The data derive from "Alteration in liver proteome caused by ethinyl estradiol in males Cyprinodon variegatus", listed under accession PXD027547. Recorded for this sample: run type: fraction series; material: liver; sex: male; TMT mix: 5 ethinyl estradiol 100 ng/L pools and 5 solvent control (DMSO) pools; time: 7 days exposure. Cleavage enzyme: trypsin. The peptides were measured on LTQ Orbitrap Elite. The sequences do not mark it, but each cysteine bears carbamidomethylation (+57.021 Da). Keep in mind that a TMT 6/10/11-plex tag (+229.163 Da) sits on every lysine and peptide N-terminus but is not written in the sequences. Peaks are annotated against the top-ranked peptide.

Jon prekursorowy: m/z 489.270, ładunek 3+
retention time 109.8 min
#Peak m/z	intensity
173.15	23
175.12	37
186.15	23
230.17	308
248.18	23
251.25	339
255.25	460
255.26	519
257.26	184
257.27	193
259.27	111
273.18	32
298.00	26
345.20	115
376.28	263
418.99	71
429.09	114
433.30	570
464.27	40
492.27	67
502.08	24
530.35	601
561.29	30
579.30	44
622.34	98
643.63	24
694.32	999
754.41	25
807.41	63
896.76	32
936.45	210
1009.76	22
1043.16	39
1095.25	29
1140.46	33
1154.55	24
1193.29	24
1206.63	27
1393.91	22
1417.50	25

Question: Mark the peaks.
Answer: 694.32 (b4), 530.35 (y3), 433.30 (y2), 230.17 (cleaved tag), 376.28 (y1), 936.45 (b6), 345.20 (b1), 492.27 (b2), 807.41 (b5), 579.30 (b3), 464.27 (a2), 561.29 (b3-18)

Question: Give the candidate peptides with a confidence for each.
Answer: DFSDLEPGK (0.99)

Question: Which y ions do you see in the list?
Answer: y1, y2 and y3.